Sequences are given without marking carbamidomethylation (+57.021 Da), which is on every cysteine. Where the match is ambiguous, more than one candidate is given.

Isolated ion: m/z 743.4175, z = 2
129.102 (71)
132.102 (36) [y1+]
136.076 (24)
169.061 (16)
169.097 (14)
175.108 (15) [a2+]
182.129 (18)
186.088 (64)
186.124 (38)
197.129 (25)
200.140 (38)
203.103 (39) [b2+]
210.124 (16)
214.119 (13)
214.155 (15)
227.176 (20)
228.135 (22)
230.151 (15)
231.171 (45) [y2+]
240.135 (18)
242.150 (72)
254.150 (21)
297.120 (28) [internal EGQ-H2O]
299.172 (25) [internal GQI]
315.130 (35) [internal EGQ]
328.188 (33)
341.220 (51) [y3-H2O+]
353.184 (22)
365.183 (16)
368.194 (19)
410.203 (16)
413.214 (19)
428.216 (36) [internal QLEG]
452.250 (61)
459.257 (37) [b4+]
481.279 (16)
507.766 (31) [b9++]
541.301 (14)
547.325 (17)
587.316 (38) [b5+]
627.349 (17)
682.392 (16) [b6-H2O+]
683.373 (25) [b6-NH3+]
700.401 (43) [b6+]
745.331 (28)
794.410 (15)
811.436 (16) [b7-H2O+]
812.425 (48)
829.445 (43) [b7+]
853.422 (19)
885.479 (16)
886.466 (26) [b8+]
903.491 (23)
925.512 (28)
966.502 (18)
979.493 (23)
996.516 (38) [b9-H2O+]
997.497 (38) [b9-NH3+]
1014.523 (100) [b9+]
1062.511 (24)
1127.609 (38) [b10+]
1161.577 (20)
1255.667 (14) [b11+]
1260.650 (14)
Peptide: TTKQQLEGQIQVL (very high, 99%)
Modifications: none
Monoisotopic mass: 1484.8199 Da
Precursor mass error: +0.4 ppm
Cleavages seen: 10 of 12
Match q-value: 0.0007
Stretches of unproven order: K3-Q4

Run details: Taxon: Caenorhabditis elegans. The sample: strain: syp-4::ha(ie29); gfp::cosa-1(meIs8); genotype: HA-tagged SYP-4, GFP-tagged COSA-1; material: meiotic nuclei from germline; time: young adult (48 hours after L1); medium: peptone-enriched nematode growth medium with E. coli OP50; treatment: bait: anti-HA antibody (SYP-4::HA); extract: anti-HA immunoprecipitation, in-gel digestion. The peptides result from digestion with chymotrypsin.